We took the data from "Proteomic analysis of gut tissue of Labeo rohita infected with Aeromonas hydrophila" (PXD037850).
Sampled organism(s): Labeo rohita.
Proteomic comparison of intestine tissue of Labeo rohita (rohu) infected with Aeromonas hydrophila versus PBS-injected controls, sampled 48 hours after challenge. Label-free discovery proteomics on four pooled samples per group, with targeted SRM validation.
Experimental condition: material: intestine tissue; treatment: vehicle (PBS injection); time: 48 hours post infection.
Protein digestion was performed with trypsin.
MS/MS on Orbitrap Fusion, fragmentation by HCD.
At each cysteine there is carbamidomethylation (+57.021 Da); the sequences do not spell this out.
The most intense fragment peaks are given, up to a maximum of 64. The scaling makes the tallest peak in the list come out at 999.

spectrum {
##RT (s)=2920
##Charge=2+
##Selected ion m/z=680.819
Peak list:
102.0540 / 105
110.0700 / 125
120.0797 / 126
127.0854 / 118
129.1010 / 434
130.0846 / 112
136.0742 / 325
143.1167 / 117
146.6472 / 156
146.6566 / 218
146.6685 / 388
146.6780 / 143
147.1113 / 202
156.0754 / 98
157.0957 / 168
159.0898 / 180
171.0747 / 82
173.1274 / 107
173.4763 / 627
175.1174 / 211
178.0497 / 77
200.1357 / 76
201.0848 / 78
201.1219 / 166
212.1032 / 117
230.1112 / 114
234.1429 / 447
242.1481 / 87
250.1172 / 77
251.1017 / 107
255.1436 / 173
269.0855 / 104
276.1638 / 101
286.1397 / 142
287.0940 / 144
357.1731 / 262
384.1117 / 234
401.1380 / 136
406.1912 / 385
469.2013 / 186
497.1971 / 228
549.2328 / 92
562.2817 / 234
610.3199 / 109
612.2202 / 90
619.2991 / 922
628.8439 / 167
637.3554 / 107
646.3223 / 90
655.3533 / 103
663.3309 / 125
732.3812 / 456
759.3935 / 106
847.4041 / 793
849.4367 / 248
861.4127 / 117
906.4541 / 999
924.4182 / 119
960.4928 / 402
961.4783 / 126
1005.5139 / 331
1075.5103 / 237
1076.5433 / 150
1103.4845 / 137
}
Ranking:
1. GGGNDLDIGGVGDSK	0.99
PTMs: none; Molecular formula: C54H89N17O24; Explained intensity: 40%; Bonds covered: 9 of 14; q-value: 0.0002; Taxon: Labeo rohita; Precursor neutral mass: 1359.623 Da; Order taken from the database: G1-N4, G10-V11, G12-D13
Peaks accounted for: 129.10 y1-H2O | 130.08 y1-NH3 | 147.11 y1 | 234.14 y2 | 269.09 b4-NH3 | 287.09 int GND | 384.11 b5-NH3 | 401.14 b5 | 406.19 y4 | 497.20 b6-NH3 | 562.28 y6 | 612.22 b7-NH3 | 619.30 y7 | 732.38 y8 | 847.40 y9 | 960.49 y10 | 1075.51 y11
Likely also present: GVEAVGGSLSVSGSR (2+), giving 157.10 b2 | 175.12 y1 | 286.14 b3 | 357.17 b4 | 849.44 y9 | 906.45 y10